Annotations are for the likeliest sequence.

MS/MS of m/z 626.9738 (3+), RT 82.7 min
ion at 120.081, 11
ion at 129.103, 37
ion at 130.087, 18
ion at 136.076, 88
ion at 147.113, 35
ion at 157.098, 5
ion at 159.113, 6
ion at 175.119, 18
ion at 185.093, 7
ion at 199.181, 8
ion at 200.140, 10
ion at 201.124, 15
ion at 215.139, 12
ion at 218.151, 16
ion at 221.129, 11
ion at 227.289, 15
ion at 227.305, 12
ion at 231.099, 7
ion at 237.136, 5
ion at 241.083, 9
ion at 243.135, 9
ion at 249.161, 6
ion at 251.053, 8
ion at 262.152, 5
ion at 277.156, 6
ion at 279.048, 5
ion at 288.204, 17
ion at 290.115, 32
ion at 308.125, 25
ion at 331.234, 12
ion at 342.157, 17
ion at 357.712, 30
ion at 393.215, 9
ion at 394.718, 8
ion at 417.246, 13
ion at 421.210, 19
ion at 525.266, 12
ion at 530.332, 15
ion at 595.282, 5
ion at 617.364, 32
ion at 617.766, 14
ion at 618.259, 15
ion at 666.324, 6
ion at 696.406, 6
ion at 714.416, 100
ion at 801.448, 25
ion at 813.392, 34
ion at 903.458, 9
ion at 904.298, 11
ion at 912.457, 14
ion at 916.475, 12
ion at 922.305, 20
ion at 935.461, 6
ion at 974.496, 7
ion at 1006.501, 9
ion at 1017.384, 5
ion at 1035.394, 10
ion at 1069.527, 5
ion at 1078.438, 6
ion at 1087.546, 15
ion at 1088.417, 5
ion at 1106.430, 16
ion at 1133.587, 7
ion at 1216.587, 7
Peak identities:
175.12  y1 +R
288.20  y2 +L
417.25  y3 +E
530.33  y4 +L
617.36  y5 +S
714.42  y6 +P
357.71  y6^2
801.45  y7 +S
916.48  y8 +D
1087.55  y10 +GN
1216.59  y11 +E
308.13  b3 +GSY
421.21  b4 +L
696.41  y6-H2O
1069.53  y10-H2O
290.12  b3-H2O
393.22  a4
157.10  int SP-CO
185.09  int SP
201.12  int SL
215.14  int IE-CO
243.14  int IE
249.16  int YL-CO
277.16  int YL
136.08  immonium Y
Peptide call: GSYLIEEGNDSPSLELR
Estimated confidence: very high, 99%
Lower-ranked matches: none in contention
Modified residues: none
Formula: C80H127N21O31
Share of listed intensity explained: 53%
Order taken from the database: G1-Y3, I5-E6, G8-N9

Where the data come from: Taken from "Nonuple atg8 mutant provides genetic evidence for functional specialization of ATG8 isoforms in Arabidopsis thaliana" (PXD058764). The analysed material came from Arabidopsis thaliana. Sample conditions: strain: Col-0; material: seedlings, 7-day-old; extract: streptavidin pull-down of biotinylated proteins, on-bead trypsin digest. The digestion used trypsin. The peptide ions were fragmented by HCD; the mass spectrometer was Orbitrap Exploris 480.